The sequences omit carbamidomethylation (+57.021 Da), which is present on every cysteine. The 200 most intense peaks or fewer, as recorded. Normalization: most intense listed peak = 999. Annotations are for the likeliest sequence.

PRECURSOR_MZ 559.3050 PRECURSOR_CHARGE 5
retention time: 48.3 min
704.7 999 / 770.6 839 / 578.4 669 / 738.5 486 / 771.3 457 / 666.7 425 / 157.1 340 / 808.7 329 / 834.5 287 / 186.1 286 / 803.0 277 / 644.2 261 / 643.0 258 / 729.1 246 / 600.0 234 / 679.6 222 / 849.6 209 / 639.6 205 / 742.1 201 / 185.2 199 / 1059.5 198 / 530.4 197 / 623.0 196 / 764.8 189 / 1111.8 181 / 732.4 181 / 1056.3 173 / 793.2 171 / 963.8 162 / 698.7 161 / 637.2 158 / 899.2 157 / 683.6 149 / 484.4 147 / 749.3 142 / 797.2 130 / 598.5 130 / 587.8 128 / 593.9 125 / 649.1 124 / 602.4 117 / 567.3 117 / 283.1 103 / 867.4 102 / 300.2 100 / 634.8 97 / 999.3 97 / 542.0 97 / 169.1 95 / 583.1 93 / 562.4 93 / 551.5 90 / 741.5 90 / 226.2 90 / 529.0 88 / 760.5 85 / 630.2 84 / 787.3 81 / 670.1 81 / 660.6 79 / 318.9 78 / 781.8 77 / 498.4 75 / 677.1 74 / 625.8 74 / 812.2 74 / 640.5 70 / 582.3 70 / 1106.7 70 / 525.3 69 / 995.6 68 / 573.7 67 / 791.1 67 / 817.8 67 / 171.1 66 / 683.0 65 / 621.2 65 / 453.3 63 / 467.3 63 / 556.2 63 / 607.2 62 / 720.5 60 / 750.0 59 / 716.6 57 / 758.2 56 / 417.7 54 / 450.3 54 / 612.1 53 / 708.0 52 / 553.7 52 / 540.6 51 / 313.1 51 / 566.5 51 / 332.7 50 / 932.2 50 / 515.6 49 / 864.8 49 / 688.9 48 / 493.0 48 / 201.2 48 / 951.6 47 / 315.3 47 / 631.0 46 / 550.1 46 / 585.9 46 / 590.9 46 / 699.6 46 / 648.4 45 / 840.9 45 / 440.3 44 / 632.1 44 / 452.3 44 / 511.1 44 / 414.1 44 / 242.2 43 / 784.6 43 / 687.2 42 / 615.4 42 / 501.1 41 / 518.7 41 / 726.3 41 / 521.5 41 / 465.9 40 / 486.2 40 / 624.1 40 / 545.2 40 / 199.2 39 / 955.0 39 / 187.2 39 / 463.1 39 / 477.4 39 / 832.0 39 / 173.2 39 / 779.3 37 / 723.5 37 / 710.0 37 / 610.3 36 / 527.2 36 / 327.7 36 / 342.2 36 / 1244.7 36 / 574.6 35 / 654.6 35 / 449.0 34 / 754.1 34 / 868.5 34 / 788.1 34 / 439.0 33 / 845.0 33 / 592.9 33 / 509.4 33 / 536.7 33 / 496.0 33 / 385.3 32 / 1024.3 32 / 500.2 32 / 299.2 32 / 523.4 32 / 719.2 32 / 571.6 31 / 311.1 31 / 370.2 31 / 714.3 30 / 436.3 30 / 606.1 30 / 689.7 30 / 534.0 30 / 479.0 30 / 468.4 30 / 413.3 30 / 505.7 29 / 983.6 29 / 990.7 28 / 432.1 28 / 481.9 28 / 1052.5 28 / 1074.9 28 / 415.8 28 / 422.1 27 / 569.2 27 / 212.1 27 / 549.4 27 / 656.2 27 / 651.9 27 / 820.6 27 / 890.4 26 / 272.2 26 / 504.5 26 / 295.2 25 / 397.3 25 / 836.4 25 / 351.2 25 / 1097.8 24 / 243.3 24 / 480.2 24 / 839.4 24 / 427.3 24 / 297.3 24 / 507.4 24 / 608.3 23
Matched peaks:
ion	m/z
y7	834.5
y9 +PK	1059.5
y9++	530.4
y11 +GK	1244.7
y11++	623.0
y12++ +L	679.6
y13++ +V	729.1
y14++ +K	793.2
y15++ +L	849.6
y16++ +V	899.2
y16+++	600.0
y17++ +E	963.8
y17+++	643.0
y18++ +A	999.3
y18+++	666.7
y19++ +N	1056.3
y19+++	704.7
y20+++ +T	738.5
y21+++ +P	770.6
y22+++ +N	808.7
b2 +AL	185.2
b3 +G	242.2
b4 +Q	370.2
b5 +N	484.4
b9	867.4
a2	157.1
b9 iso1	868.5
Top hit: ALGQNPTNAEVLKVLGKPKPEEM[+15.9949]NAK
ID confidence: firm
Modifications: oxidation on M23; Formula: C121H206N34O39S; Calculated monoisotopic mass: 2791.4902 Da; Mass error: -0.6 ppm; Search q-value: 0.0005; Order not shown by the fragments: A1-L2, G16-K17, P18-K19, P20-K26

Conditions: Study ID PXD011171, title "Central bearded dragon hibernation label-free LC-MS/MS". Taxon: Pogona vitticeps. Digestion: trypsin. Data were collected on Orbitrap Fusion Lumos. Fragments were measured at unit resolution, so match them within 0.5 m/z.